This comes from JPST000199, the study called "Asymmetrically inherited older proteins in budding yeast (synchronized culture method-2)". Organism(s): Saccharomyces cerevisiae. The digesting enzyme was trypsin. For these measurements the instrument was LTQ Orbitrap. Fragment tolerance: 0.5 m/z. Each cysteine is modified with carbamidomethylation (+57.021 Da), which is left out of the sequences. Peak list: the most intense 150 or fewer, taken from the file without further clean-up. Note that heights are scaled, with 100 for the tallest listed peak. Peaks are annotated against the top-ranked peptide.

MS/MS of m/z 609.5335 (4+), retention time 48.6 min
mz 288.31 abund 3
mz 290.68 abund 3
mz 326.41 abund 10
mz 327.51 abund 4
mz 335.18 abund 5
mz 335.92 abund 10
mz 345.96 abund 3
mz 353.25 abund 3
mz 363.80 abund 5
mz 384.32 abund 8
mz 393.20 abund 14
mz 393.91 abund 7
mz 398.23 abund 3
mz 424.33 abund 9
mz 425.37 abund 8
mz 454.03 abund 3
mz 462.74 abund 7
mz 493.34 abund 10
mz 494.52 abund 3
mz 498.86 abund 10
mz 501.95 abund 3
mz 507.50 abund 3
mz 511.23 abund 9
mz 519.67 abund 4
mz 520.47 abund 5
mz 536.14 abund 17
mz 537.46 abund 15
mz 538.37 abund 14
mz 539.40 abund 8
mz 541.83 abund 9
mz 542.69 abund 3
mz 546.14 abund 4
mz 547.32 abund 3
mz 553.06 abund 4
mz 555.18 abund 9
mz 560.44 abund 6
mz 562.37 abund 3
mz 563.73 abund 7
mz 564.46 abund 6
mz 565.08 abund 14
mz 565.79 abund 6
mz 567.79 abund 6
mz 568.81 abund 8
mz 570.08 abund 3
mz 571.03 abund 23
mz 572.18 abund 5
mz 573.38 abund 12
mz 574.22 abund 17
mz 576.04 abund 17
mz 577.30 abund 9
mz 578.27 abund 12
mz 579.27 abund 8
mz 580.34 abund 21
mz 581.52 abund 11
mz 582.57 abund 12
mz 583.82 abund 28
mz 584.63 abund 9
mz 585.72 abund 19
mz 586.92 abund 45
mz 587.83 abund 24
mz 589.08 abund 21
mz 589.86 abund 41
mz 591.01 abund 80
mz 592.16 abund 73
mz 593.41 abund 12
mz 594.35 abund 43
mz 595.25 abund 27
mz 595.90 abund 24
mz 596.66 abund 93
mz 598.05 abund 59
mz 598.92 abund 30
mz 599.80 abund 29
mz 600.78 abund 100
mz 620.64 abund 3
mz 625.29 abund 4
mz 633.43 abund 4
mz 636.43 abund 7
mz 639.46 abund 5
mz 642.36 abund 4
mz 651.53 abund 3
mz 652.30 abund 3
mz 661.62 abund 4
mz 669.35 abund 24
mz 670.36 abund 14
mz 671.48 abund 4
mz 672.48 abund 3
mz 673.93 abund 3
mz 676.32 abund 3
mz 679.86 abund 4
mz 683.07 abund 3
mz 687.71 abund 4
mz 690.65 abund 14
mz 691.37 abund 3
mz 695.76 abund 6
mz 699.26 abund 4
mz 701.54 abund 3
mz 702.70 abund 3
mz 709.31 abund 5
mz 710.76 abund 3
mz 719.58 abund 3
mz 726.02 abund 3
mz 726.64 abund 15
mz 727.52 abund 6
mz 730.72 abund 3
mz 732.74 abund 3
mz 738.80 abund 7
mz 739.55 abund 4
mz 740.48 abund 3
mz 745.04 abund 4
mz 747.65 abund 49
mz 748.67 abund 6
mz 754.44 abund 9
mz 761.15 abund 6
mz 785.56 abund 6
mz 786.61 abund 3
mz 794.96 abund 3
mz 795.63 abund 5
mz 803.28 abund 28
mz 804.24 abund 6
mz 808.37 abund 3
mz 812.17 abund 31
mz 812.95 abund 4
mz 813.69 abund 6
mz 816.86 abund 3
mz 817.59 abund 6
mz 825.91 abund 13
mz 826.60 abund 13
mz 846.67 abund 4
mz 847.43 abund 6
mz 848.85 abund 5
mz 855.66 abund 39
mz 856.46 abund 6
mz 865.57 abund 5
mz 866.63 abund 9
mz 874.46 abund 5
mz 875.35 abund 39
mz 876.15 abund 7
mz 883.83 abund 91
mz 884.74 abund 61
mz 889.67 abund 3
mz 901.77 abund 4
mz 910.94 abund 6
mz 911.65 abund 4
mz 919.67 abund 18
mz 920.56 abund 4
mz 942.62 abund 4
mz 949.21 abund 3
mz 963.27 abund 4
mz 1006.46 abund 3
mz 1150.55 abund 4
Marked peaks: 393.20: y6++; 1150.55: y9+ +HLD; 690.65: y11++ +ND; 747.65: y12++ +N; 812.17: y13++ +E; 541.83: y13+++; 855.66: y14++ +S; 589.86: y15+++ +G; 919.67: y16++ +A; 353.25: b3+ +RPV; 424.33: b4+ +A; 511.23: b5+ +S; 669.35: b7+ +SA; 585.72: b12++; 825.91: b16++; 493.34: b5-H2O+; 580.34: b6-H2O+; 883.83: y15++ or b17++; 494.52: b5-H2O+ 13C; 581.52: b6-H2O+ 13C
Candidate sequences:
- RPVASSAGSENNDHLDDMNHLR (confidence 99%)
Precursor error: +0.2 ppm; Matched intensity: 22%; Bond coverage: 12 of 21; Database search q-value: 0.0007; Order not fixed by the main ion series: R1-V3, H14-D16, D17-R22